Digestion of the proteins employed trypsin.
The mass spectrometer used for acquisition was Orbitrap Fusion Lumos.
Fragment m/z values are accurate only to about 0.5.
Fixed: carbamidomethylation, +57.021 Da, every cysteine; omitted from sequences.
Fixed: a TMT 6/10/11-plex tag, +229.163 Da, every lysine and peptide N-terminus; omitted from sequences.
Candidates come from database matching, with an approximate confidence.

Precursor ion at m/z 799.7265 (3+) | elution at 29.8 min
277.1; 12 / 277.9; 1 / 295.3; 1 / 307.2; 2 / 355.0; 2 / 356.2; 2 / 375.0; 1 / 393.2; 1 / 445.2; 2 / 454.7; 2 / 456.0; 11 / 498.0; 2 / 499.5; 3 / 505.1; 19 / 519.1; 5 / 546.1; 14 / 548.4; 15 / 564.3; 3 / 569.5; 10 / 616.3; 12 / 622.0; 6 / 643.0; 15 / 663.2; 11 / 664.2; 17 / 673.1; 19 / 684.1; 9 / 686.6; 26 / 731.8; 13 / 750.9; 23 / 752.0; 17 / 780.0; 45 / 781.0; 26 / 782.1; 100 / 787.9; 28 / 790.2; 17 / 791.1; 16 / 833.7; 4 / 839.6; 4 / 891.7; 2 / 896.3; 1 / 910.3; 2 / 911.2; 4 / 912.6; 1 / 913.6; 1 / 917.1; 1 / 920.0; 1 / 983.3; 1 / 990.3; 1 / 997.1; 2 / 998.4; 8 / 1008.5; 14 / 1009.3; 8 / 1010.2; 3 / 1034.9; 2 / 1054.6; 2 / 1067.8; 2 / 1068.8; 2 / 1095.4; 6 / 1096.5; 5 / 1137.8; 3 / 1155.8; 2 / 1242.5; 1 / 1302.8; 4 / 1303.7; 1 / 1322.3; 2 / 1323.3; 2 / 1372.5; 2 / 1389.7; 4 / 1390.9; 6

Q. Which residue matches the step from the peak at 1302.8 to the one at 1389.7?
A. The gap comes to 86.9. The residue that fits is serine (S), residue mass 87.0.

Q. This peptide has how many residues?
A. It has 22 residues.

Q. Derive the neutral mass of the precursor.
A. The m/z less the proton mass (1.00728), all multiplied by 3, is 2396.158 Da.

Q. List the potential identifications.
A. LIPNATGTGTFSPGAS(+79.97)PGSEAR, 98%

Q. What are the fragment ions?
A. 277.1: b3^2+, 505.1: y10^2+, 519.1: y5, 548.4: y11^2+, 616.3: y6, 622.0: y12^2+, 643.0: b11-H2O^2+, 663.2: y13-H2O^2+, 686.6: b12-H2O^2+, 780.0: y16^2+, 839.6: b6, 910.3: y10-H3PO4, 911.2: y9, 1008.5: y10, 1095.4: y11, 1137.8: b10-H2O, 1155.8: b10, 1302.8: b11, 1303.7: b11 isotope, 1389.7: b12

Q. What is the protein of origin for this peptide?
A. Serine/threonine-protein kinase N1 (PKN1, Q16512), residues 522 to 543.

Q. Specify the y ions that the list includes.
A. y5, y6, y9, y10, y11, y12 and y16.

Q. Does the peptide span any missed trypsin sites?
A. No missed cleavages.